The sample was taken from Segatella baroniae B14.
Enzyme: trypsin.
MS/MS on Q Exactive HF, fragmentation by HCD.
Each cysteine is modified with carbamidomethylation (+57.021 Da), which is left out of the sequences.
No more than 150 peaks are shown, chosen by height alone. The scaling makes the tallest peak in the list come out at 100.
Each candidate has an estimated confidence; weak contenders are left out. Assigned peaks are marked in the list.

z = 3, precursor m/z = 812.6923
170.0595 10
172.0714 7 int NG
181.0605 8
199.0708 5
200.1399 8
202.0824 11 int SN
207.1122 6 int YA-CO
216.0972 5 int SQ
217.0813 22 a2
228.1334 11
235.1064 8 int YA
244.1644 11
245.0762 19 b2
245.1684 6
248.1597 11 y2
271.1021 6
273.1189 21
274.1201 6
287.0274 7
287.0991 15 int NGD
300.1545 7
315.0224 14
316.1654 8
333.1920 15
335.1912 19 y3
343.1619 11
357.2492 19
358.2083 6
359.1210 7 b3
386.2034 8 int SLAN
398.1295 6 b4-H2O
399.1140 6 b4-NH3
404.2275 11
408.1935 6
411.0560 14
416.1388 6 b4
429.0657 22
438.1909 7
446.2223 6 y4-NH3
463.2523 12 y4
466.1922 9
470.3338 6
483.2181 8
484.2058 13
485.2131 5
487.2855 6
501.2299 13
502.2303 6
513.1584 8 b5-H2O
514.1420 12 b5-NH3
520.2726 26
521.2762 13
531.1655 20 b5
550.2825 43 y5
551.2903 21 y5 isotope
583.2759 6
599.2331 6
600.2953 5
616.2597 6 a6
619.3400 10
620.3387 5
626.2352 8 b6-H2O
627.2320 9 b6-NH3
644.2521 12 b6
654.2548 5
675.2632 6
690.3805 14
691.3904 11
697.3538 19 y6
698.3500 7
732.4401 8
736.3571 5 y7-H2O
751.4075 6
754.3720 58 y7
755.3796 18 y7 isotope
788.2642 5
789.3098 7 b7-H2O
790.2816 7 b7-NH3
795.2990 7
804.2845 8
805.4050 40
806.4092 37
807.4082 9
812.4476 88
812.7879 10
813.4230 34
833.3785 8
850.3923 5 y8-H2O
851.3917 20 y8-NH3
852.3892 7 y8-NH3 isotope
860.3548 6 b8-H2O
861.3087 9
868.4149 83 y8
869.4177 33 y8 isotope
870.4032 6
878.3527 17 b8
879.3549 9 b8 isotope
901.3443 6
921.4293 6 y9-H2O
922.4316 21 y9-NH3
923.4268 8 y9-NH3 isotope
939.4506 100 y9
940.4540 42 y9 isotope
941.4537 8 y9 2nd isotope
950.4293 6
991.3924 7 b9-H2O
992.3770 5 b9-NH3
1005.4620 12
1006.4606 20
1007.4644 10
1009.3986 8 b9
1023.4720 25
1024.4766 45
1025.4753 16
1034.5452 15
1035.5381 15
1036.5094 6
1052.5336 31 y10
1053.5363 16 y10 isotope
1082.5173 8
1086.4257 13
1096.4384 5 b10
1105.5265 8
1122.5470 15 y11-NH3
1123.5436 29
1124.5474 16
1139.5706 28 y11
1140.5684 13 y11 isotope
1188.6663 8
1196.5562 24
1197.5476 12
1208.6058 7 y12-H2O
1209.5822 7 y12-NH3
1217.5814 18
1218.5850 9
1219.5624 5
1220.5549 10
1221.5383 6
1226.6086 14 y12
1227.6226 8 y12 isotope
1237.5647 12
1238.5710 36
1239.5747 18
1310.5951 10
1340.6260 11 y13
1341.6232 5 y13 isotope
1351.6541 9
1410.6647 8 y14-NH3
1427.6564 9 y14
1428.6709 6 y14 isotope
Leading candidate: DENGDIYAMSNSSLANGFSQSTK
Confidence: very high, 99%
Competing matches: none
Modifications: none
Intensity explained: 47%
Protein: Uncharacterized protein (PBR_1252, D8DTK1)
Location: 251-273
Organism: Segatella baroniae
Order not fixed by the main ion series: D1-E2, Y7-A8, T22-K23